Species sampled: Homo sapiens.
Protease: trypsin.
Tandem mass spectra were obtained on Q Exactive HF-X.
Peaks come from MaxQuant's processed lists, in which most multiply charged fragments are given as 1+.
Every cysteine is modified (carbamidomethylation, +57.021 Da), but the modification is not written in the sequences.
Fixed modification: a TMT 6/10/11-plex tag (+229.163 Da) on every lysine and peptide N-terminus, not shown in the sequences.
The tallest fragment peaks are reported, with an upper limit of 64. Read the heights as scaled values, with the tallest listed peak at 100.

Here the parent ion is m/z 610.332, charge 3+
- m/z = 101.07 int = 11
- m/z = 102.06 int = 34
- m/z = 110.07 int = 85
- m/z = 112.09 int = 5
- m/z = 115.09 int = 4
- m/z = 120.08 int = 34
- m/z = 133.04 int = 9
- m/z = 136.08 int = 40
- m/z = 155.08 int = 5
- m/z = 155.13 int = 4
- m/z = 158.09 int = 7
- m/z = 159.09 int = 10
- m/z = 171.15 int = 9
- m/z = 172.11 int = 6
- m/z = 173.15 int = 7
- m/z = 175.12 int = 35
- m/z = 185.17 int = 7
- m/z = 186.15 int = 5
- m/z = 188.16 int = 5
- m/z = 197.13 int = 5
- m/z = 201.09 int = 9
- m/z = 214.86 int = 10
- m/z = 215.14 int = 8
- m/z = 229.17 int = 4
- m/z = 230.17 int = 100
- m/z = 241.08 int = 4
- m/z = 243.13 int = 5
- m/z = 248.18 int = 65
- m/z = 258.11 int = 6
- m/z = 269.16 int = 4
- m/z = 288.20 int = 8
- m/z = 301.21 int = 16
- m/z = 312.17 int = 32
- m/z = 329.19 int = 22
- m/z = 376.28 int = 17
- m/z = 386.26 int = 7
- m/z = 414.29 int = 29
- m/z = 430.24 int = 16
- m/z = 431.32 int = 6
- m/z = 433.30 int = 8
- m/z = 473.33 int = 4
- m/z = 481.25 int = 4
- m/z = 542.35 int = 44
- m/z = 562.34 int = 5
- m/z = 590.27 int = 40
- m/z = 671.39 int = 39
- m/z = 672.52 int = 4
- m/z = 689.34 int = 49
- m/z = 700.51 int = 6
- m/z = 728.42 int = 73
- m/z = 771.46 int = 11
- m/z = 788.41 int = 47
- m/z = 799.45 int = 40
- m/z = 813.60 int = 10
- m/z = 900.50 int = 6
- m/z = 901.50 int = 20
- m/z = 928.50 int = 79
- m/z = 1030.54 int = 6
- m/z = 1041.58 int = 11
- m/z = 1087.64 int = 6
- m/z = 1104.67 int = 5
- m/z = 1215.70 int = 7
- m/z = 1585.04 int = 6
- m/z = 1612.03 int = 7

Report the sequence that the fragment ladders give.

Charge 3+ and m/z 610.332 put the neutral mass of the precursor at 1827.974 Da.

y fragments, read from the C-terminus, starting with one water and one proton (19.018):
y1 175.12: +156.10 = R
y3 329.19: +154.07 = perhaps G + P (order unknown)
y4 430.24: +101.05 = T
y5 590.27: +160.03 = C(+57.02)
y6 689.34: +99.07 = V
y7 788.41: +99.07 = V
y8 901.50: +113.09 = L/I
y9 1030.54: +129.04 = E
From: last y ion; to: whole peptide (MH+); difference: 798.44 = a gap (residues unknown)

b ladder (N-terminus first), start = proton (1.007):
b1 301.21: +300.20 = A with the terminal +229.16
b2 414.29: +113.08 = L/I
b3 542.35: +128.06 = Q
b4 671.39: +129.04 = E
b5 728.42: +57.03 = G
b6 799.45: +71.03 = A
b7 928.50: +129.05 = E
b8 1041.58: +113.08 = L/I

Putting the steps together: ALQEGAELVVCT[154.07]R. This is not a full sequence. Each L may be isoleucine.

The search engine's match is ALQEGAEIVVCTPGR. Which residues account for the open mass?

154.07: PG, 154.074 by calculation
Calculated mass 1827.972 Da; observed 1827.974 Da.

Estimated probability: 0.99
Explained peaks:
101.07	imm Q
102.06	imm E
112.09	imm R-NH3
133.04	imm C(cam)
155.08	internal PG
158.09	y1-NH3
175.12	y1
201.09	internal AE
215.14	internal EI-CO
230.17	whole tag
243.13	internal EI
258.11	internal QE
301.21	b1
312.17	y3-NH3
329.19	y3
414.29	b2
430.24	y4
542.35	b3
590.27	y5
671.39	b4
689.34	y6
728.42	b5
771.46	a6
788.41	y7
799.45	b6
900.50	a7
901.50	y8
928.50	b7
1030.54	y9
1041.58	b8